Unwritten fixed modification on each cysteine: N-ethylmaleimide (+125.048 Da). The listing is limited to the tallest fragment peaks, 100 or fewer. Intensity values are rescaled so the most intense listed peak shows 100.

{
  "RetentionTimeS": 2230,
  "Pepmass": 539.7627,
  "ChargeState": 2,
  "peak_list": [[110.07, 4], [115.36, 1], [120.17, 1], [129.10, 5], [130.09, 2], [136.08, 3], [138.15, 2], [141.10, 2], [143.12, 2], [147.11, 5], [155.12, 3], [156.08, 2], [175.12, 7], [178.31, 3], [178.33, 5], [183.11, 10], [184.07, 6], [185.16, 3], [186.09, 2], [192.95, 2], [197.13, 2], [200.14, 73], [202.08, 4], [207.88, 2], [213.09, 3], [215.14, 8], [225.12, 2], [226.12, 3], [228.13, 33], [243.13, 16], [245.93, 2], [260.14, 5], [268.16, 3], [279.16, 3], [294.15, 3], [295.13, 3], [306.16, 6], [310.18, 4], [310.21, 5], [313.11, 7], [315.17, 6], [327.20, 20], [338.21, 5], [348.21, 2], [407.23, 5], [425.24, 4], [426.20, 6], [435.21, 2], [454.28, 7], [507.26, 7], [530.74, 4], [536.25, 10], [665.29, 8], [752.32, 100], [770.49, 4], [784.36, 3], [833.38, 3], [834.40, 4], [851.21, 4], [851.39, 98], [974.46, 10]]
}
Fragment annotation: 175.12 = y1, 306.16 = y2, 536.25 = y4, 665.29 = y5, 752.32 = y6, 851.39 = y7, 426.20 = y7²⁺, 228.13 = b2, 327.20 = b3, 833.38 = y7-H2O, 310.18 = b3-NH3, 200.14 = a2
What it could be:
1. NLVSETEMR (99%)
Mods: none | Chemical formula: C43H75N13O17S | Theoretical neutral mass: 1077.5125 Da | Precursor error: -1.5 ppm | Cleavages seen: 6 of 8

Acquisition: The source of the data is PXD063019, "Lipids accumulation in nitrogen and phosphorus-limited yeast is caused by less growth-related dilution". The study's record names Yarrowia lipolytica and Rhodotorula toruloides. Conditions of this sample: strain: IFO0880; material: cells; method: label-free data-dependent acquisition, Orbitrap Fusion Lumos. Digestion protease: trypsin. Note that fragmentation was by HCD.